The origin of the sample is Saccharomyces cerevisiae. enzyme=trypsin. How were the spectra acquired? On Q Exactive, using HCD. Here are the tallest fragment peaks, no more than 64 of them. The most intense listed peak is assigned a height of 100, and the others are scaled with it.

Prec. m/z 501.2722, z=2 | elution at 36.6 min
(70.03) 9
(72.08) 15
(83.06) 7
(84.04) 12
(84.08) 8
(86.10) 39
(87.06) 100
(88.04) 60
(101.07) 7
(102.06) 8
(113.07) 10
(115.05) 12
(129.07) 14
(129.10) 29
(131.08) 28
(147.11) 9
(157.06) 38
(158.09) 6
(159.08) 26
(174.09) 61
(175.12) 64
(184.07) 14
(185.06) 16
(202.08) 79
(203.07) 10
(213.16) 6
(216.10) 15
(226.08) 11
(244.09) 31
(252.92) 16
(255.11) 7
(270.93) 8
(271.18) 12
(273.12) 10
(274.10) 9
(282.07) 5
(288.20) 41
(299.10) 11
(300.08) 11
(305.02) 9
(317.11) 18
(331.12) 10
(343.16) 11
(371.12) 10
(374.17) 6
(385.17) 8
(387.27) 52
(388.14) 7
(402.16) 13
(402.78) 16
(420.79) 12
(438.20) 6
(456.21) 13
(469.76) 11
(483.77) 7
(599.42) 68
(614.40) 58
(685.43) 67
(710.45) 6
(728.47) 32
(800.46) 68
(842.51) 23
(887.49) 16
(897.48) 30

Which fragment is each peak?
{"175.12": "y1 +R", "288.20": "y2 +L", "387.27": "y3 +V", "614.40": "y5 +LN", "685.43": "y6 +A", "800.46": "y7 +D", "887.49": "y8 +S", "202.08": "b2 +NS", "317.11": "b3 +D", "388.14": "b4 +A", "158.09": "y1-NH3", "271.18": "y2-NH3", "184.07": "b2-H2O", "185.06": "b2-NH3", "299.10": "b3-H2O", "300.08": "b3-NH3", "371.12": "b4-NH3", "87.06": "a1", "174.09": "a2", "203.07": "SD internal", "213.16": "VL internal", "274.10": "SDA internal", "72.08": "imm(V)", "86.10": "imm(L/I)", "88.04": "imm(D)"}

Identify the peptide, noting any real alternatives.
NSDALNVLR
Posterior probability: 99%
Also possible: none
Probably mixed in: ASNEVLVLR [z=2] - b2 159.08, b3 273.12, b4 402.16, y5 599.42, y6 728.47, y7 842.51